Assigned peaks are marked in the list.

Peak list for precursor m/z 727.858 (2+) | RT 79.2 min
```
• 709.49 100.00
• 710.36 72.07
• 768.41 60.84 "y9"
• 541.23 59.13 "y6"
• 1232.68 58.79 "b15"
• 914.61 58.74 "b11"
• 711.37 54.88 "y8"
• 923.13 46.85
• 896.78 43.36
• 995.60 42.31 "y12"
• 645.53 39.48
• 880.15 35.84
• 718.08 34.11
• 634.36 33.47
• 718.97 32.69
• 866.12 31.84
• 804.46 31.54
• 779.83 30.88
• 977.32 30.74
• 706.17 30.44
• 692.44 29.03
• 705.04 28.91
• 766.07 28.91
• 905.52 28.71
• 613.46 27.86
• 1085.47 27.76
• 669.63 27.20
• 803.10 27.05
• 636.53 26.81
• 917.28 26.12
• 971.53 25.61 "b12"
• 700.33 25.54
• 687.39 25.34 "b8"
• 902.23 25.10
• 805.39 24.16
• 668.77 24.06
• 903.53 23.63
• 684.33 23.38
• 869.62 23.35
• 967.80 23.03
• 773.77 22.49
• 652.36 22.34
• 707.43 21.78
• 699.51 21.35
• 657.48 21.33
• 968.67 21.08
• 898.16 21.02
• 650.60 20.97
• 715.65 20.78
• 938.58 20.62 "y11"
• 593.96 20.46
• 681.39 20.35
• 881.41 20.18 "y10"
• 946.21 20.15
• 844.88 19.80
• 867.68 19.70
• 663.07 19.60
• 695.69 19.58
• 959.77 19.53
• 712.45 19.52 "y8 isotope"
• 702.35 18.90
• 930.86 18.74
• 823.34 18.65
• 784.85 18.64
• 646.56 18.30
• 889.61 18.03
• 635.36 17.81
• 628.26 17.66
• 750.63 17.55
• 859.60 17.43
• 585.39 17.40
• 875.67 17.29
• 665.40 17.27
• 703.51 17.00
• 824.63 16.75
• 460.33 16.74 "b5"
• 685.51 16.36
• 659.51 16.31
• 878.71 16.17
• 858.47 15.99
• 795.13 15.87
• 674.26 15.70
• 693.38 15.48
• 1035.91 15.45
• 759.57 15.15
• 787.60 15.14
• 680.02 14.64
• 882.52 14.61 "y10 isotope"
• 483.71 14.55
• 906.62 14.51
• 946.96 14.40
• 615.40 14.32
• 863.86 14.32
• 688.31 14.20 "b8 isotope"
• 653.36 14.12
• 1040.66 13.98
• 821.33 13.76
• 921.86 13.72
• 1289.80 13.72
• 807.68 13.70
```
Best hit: MTGGLGGLGGLGGGFGF - 0.99
PTMs: none
Elemental formula: C65H99N17O19S
Intensity explained: 20%

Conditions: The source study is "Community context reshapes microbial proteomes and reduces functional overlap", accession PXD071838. The sample was digested using trypsin. Fragmented using CID. Low-resolution MS/MS; allow 0.5 m/z on fragment masses.